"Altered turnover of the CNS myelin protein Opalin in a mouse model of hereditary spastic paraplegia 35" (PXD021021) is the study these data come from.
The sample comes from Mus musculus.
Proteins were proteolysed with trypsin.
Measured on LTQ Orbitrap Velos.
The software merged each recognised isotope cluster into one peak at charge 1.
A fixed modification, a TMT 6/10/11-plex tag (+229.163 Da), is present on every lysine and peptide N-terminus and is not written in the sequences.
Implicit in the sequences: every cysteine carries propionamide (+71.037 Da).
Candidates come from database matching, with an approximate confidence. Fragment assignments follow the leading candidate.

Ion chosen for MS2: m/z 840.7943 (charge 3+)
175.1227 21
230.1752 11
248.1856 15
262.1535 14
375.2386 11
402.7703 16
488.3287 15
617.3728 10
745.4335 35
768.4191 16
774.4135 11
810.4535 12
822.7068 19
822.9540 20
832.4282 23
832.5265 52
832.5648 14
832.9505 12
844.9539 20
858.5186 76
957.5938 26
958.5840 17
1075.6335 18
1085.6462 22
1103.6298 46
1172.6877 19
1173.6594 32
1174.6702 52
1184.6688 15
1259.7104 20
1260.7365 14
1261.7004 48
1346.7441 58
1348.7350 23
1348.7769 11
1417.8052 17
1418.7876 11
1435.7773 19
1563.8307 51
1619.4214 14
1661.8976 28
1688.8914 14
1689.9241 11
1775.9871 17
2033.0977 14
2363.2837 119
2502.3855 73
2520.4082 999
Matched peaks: 175.12 [y1] | 262.15 [y2] | 375.24 [y3] | 488.33 [y4] | 617.37 [y5] | 745.43 [y6] | 858.52 [y7] | 957.59 [y8] | 1085.65 [y9] | 1172.69 [y10] | 1259.71 [y11] | 1346.74 [y12] | 1688.89 [y15] | 844.95 [y15 2+] | 832.53 [b3] | 1103.63 [b5] | 1174.67 [b6] | 1261.70 [b7] | 1348.74 [b8] | 1435.78 [b9] | 1563.83 [b10] | 1775.99 [b12] | 2033.10 [b14] | 1173.66 [b17 2+] | 822.95 [b11-H2O 2+] | 1075.63 [a5] | 2520.41 [p] | 230.18 [intact tag]
Suggested sequence: KACPCASSSQVLQELLSR [99%]
Modified residues: only the fixed ones | Calculated mass: 2519.3606 Da | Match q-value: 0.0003 | From protein: Tenascin-R (Tnr, Q8BYI9) | Taxon: Mus musculus | Stretches of unproven order: K1-C3, P4-C5